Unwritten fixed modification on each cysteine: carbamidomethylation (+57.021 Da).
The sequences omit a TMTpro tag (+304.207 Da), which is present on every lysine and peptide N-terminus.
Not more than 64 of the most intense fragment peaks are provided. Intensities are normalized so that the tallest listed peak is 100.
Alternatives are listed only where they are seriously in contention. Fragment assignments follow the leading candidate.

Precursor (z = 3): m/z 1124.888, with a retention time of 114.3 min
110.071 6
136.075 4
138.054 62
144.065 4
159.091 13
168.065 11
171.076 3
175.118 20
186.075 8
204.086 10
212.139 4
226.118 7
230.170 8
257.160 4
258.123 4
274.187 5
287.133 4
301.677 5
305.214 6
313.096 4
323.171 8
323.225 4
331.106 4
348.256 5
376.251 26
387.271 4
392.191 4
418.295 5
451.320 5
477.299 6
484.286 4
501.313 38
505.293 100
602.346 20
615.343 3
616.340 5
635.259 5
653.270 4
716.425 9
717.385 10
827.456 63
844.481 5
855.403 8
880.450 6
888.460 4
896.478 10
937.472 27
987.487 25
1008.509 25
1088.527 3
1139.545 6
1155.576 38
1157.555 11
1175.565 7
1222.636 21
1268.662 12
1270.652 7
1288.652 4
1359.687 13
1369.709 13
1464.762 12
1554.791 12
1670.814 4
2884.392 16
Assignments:
175.118,y1 +R
274.187,y2 +V
387.271,y3 +L
501.313,y4 +N
616.340,y5 +D
717.385,y6 +T
880.450,y7 +Y
937.472,y8 +G
1008.509,y9 +A
1155.576,y10 +F
1268.662,y11 +L
1369.709,y12 +T
1554.791,y14 +GQ
376.251,b1 +A
505.293,b2 +E
602.346,b3 +P
827.456,b5 +PQ
987.487,b6 +C
1088.527,b7 +T
1175.565,b8 +S
1288.652,b9 +L
1359.687,b10 +A
257.160,y2-NH3
484.286,y4-NH3
1157.555,b8-H2O
348.256,a1
477.299,a2
226.118,int. PQ
258.123,int. AW
287.133,int. GQT
323.171,int. PPQ
136.075,Y immonium
159.091,W immonium
305.214,whole tag
Best match: AEPPQCTSLAWSADGQTLFAGYTDNLVR (0.99)
Modifications: only the fixed ones | Chemical formula: C142[13C]7H227N37[15N]2O48S | Calculated monoisotopic mass: 3371.6417 Da | Share of listed intensity explained: 68% | Bonds covered: 22 of 27 | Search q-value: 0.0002 | Source protein: Small ribosomal subunit protein RACK1 (Rack1, P68040) | Protein positions: 281-308

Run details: Material from Mus musculus was analysed. Experimental condition: material: chondrocytes; extract: total protein (unenriched); fraction: 02. Protease for the digest: trypsin. Instrument: Orbitrap Fusion Lumos.